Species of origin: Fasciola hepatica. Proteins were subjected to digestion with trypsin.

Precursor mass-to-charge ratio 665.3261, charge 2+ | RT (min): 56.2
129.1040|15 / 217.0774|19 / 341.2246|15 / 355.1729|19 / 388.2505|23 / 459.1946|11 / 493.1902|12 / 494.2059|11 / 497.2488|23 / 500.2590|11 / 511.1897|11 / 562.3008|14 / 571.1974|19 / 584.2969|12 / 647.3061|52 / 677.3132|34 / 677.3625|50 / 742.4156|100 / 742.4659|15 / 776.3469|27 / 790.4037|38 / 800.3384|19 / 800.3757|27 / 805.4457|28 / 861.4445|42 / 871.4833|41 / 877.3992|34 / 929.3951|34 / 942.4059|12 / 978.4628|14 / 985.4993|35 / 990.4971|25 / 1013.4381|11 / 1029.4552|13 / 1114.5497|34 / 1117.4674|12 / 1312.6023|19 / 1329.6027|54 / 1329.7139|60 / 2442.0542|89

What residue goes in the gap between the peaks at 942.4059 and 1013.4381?
Gap of 71.0322 observed, consistent with residue mass 71.0371 for alanine (A).

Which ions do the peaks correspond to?
355.1729,internal-PAW
388.2505,y4
497.2488,internal-PAWAA
571.1974,b6-NH3
584.2969,y11-H2O++
742.4156,y7
871.4833,y8
942.4059,b9
985.4993,y9
1013.4381,b10
1114.5497,y10

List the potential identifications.
GSAENEPAWAAVK
Confidence: firm, 99%
Not ruled out: none found

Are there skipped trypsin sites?
None present.